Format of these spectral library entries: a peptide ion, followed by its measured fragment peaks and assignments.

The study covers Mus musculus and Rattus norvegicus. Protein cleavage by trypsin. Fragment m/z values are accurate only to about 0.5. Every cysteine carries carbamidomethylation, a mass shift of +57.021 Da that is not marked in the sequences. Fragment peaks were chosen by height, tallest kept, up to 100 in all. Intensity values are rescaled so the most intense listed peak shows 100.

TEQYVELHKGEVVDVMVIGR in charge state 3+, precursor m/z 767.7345
  m/z 1301.74 (7.4) (y12+)
  m/z 1174.60 (19.5) (y11+ isotope)
  m/z 1173.65 (40.8) (y11+)
  m/z 1116.61 (8.0) (y10+)
  m/z 1107.52 (7.8)
  m/z 1055.58 (14.1)
  m/z 1040.65 (9.2)
  m/z 1037.12 (15.1)
  m/z 1036.31 (87.0) (y18++)
  m/z 1035.12 (7.9)
  m/z 1028.70 (17.0)
  m/z 1027.69 (80.9)
  m/z 1000.51 (16.7) (b8+)
  m/z 991.68 (7.4)
  m/z 988.63 (11.3) (y9+ isotope)
  m/z 987.60 (31.5) (y9+)
  m/z 979.58 (15.4)
  m/z 973.03 (22.2)
  m/z 972.25 (100.0) (y17++)
  m/z 963.47 (11.4)
  m/z 950.80 (11.5)
  m/z 945.53 (8.1)
  m/z 934.40 (7.9)
  m/z 929.55 (12.2) (b16++)
  m/z 920.01 (8.2)
  m/z 917.55 (20.6)
  m/z 912.16 (8.9)
  m/z 901.33 (7.6)
  m/z 900.03 (9.9)
  m/z 893.57 (10.5)
  m/z 892.51 (15.6)
  m/z 891.64 (17.7)
  m/z 890.70 (91.9) (y16++)
  m/z 889.55 (20.6) (y8+ isotope)
  m/z 888.48 (74.8) (y8+)
  m/z 881.33 (8.6)
  m/z 864.50 (13.2)
  m/z 863.68 (25.5)
  m/z 860.50 (8.3)
  m/z 858.25 (7.6)
  m/z 846.48 (11.2)
  m/z 842.04 (10.8)
  m/z 841.15 (83.3) (y15++)
  m/z 836.51 (8.3)
  m/z 835.41 (7.8) (a7+)
  m/z 833.83 (9.6)
  m/z 832.68 (14.3)
  m/z 831.77 (19.7)
  m/z 814.53 (56.4) (b14++)
  m/z 807.77 (8.7)
  m/z 791.70 (8.1)
  m/z 790.52 (29.2) (y7+ isotope)
  m/z 789.46 (89.1) (y7+)
  m/z 770.46 (8.7)
  m/z 742.82 (11.8)
  m/z 741.47 (9.5)
  m/z 740.80 (26.9)
  m/z 739.23 (8.1)
  m/z 738.14 (8.1)
  m/z 736.02 (12.1)
  m/z 735.13 (10.8)
  m/z 734.18 (13.0)
  m/z 732.06 (16.9)
  m/z 728.06 (21.0)
  m/z 724.53 (8.7)
  m/z 723.49 (8.4)
  m/z 722.71 (11.8)
  m/z 720.05 (57.9) (y13++)
  m/z 718.67 (12.9)
  m/z 707.96 (12.8)
  m/z 707.31 (34.6) (b12++)
  m/z 702.48 (11.9)
  m/z 698.55 (9.5)
  m/z 693.61 (16.5)
  m/z 692.14 (8.4)
  m/z 691.07 (25.8)
  m/z 686.22 (7.2)
  m/z 685.38 (82.8)
  m/z 679.72 (10.0)
  m/z 675.40 (13.3) (y6+ isotope)
  m/z 674.37 (64.8) (y6+)
  m/z 668.29 (28.5)
  m/z 664.52 (8.3)
  m/z 658.50 (15.7)
  m/z 657.79 (21.3) (b11++)
  m/z 652.42 (7.4)
  m/z 651.52 (59.4) (y12++)
  m/z 649.14 (9.2)
  m/z 641.95 (8.5)
  m/z 633.15 (19.0)
  m/z 621.29 (11.9) (b5+)
  m/z 584.00 (12.7)
  m/z 576.30 (13.1) (y5+ isotope)
  m/z 575.29 (60.1) (y5+)
  m/z 530.31 (7.3)
  m/z 522.15 (21.5) (b4+)
  m/z 494.35 (8.3)
  m/z 444.31 (17.4) (y4+)
  m/z 359.07 (14.6) (b3+)
  m/z 345.14 (10.9) (y3+)
P(correct): 0.99